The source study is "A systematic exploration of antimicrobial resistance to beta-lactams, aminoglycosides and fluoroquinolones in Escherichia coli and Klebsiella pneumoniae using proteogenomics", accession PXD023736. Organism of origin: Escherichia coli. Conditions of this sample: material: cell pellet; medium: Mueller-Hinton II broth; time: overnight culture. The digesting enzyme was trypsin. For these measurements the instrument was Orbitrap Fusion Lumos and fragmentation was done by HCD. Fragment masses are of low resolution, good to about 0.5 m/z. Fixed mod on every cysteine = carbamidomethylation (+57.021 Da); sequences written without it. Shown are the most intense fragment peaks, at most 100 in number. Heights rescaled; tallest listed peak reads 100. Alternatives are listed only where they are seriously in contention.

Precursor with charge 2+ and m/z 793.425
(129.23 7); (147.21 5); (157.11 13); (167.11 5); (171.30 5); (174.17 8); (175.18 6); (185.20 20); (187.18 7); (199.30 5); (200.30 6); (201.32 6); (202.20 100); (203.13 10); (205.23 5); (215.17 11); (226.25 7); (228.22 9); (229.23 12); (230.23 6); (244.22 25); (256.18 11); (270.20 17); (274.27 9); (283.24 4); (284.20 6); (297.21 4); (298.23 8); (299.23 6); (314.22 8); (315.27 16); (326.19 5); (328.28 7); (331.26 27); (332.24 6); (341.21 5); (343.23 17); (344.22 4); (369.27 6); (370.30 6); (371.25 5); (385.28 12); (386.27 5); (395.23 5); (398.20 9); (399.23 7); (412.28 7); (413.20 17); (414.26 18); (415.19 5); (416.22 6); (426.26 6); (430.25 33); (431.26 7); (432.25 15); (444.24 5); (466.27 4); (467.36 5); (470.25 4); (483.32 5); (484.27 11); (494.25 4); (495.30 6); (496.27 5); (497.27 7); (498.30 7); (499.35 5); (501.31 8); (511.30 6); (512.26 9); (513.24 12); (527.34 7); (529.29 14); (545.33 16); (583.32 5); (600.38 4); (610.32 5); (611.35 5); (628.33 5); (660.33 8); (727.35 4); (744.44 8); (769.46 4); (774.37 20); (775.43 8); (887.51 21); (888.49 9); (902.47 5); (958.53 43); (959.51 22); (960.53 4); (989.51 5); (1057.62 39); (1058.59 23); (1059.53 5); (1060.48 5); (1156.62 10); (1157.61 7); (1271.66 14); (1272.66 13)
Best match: SNIDVVAINDLTSPK [99%]
Mods: none
Molecular formula: C68H116N18O25
Explained intensity: 62%
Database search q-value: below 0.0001
Protein's organism: Escherichia coli
Precursor neutral mass: 1584.835 Da
Peak identities: {"y1": 147.21, "y2": 244.22, "y3": 331.26, "y4": 432.25, "y5": 545.33, "y6": 660.33, "y7": 774.37, "y8": 887.51, "y8++": 444.24, "y9": 958.53, "y10": 1057.62, "y11": 1156.62, "y12": 1271.66, "b2": 202.20, "b3": 315.27, "b4": 430.25, "b5": 529.29, "b6": 628.33, "y2-H2O": 226.25, "y3-NH3": 314.22, "y4-H2O": 414.26, "y5-H2O": 527.34, "b2-NH3": 185.20, "b3-H2O": 297.21, "b3-NH3": 298.23, "b4-H2O": 412.28, "b4-NH3": 413.20, "b5-H2O": 511.30, "b5-NH3": 512.26, "b6-H2O": 610.32, "b6-NH3": 611.35, "a2": 174.17, "a5": 501.31, "a6": 600.38, "b4 isotope": 431.26, "y7 isotope": 775.43, "y8 isotope": 888.49, "y9 isotope": 959.51, "y10 isotope": 1058.59, "y11 isotope": 1157.61, "y12 isotope": 1272.66}